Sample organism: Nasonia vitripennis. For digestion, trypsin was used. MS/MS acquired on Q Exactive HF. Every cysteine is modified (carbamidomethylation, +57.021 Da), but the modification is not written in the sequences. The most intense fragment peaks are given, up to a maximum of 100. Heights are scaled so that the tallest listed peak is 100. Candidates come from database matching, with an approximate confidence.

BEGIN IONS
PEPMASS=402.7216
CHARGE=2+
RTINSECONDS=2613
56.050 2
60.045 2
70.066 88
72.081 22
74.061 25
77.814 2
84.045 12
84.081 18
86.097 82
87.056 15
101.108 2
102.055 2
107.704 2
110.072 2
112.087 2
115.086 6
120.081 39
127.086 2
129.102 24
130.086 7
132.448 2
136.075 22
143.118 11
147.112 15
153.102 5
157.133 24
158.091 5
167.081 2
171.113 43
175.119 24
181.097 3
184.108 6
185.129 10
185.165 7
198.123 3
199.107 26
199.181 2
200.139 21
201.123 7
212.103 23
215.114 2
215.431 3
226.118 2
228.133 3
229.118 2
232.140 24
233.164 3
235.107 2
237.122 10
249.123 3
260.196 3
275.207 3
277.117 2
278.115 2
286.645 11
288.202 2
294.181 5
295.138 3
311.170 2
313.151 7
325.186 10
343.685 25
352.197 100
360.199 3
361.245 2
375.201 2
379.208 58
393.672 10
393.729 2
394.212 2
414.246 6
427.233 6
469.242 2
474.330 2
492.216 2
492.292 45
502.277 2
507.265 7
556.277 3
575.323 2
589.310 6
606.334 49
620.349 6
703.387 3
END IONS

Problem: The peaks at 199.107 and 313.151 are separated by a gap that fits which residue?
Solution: The spacing of 114.044 matches asparagine (N), whose residue mass is 114.043.

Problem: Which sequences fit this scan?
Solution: TPNLFGR
ID confidence: confident, 99%

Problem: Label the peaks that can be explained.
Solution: y1 175.12 | y2 232.14 | y3 379.21 | y4 492.29 | y5 606.33 | y6 703.39 | y6²⁺ 352.20 | b2 199.11 | b3 313.15 | y1-NH3 158.09 | y2-NH3 215.11 | y5-NH3 589.31 | y6-NH3²⁺ 343.69 | b2-H2O 181.10 | b3-H2O 295.14 | b5-NH3 556.28 | a1 74.06 | a2 171.11 | internal-PN-CO 184.11 | internal-NL-CO 200.14 | internal-PN 212.10 | internal-NL 228.13 | internal-PNL 325.19 | internal-NLF 375.20 | immonium P 70.07 | immonium L/I 86.10 | immonium N 87.06 | immonium R-NH3 112.09 | immonium F 120.08

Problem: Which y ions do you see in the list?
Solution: y1, y2, y3, y4, y5 and y6.